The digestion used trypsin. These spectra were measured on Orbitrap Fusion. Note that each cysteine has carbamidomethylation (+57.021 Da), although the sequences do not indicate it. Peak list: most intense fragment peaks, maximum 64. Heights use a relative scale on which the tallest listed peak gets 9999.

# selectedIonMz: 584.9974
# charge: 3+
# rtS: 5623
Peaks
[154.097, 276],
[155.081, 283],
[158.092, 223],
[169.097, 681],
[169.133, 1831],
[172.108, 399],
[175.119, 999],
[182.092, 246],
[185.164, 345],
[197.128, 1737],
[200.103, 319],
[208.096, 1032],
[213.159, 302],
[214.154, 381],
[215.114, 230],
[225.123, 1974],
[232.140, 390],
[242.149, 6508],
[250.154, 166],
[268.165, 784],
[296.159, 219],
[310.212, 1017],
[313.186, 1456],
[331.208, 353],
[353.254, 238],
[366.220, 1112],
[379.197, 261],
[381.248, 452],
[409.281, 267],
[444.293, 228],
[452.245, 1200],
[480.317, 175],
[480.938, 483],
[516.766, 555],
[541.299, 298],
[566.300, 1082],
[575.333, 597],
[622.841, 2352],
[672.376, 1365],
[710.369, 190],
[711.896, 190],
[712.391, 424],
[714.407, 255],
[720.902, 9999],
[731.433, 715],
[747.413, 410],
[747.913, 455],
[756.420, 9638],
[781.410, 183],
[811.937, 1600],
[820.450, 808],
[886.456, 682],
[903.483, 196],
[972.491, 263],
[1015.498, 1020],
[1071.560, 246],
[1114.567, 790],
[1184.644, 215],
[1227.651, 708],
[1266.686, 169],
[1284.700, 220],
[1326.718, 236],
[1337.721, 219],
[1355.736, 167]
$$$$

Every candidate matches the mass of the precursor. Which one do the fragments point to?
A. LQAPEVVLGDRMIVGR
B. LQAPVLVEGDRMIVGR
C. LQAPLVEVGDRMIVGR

B

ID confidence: high, 99%
Fragment matches: y1+ (175.119), y2+ (232.140), y3+ (331.208), y4+ (444.293), y5+ (575.333), y6+ (731.433), y6++ (366.220), y8+ (903.483), y8++ (452.245), y9++ (516.766), y10++ (566.300), y11++ (622.841), y12++ (672.376), y13++ (720.902), y13+++ (480.938), y14++ (756.420), y15++ (820.450), b2+ (242.149), b3+ (313.186), b13++ (711.896), y1-NH3+ (158.092), y2-NH3+ (215.114), y6-NH3+ (714.407), y8-NH3+ (886.456), y9-NH3+ (1015.498), y10-NH3+ (1114.567), y11-NH3+ (1227.651), y12-NH3+ (1326.718), y13-NH3++ (712.391), y14-H2O++ (747.413), y14-NH3++ (747.913), y15-NH3++ (811.937), b2-NH3+ (225.123), b3-NH3+ (296.159), a2+ (214.154), int(AP) (169.097), int(PV-CO) (169.133), int(QA-CO) (172.108), int(VL-CO) (185.164), int(PV) (197.128), int(QA) (200.103), int(VL) (213.159), int(APV) (268.165), int(PVL) (310.212), int(APVL) (381.248), int(PVLV) (409.281)